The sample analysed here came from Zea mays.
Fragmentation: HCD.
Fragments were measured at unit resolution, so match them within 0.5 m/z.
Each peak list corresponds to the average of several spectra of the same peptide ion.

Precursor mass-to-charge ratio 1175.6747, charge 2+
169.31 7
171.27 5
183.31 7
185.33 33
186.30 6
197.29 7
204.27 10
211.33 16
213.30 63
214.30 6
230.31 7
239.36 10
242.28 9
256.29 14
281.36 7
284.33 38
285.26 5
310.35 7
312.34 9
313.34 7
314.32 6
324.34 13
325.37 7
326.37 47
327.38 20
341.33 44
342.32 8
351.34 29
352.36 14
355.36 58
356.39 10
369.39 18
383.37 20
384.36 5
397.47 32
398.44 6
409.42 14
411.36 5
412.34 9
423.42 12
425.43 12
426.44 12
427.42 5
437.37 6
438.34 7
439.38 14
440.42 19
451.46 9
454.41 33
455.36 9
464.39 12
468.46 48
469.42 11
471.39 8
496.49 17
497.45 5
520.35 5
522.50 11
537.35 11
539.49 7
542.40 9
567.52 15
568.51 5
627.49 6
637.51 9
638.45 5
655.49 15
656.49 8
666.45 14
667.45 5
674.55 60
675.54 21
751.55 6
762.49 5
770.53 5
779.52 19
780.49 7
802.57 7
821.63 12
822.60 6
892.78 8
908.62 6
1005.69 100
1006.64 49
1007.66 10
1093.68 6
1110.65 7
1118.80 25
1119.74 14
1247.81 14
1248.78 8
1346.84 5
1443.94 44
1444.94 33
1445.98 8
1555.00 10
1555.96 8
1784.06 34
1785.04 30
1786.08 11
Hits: {"LVLVAAPDQPVELPSFPLIFGK": "very strong, 99%"}
Mods: none
Molecular formula: C114H180N24O29
Share of listed intensity explained: 54%
Cleavages seen: 17 of 21
Residues whose order the peaks leave open: L1-V2, P7-D8, P17-L18, G21-K22
Fragment matches: a2 = 185.33; y2 = 204.27; b2 = 213.30; b3 = 326.37; y3 = 351.34; a4 = 397.47; b4 = 425.43; y4 = 464.39; a5 = 468.46; b5 = 496.49; b5 13C = 497.45; a6 = 539.49; b6 = 567.52; b6 13C = 568.51; y6 = 674.55; y6 13C = 675.54; a8 = 751.55; b8 = 779.52; b8 13C = 780.49; y7 = 821.63; y7 13C = 822.60; y16²⁺ = 892.78; y8 = 908.62; y9 = 1005.69; y9 13C = 1006.64; y10 = 1118.80; y10 13C = 1119.74; y11 = 1247.81; y11 13C = 1248.78; y12 = 1346.84; y13 = 1443.94; y13 13C = 1444.94; y14-NH3 = 1555.00; y14-NH3 13C = 1555.96; y16 = 1784.06; y16 13C = 1785.04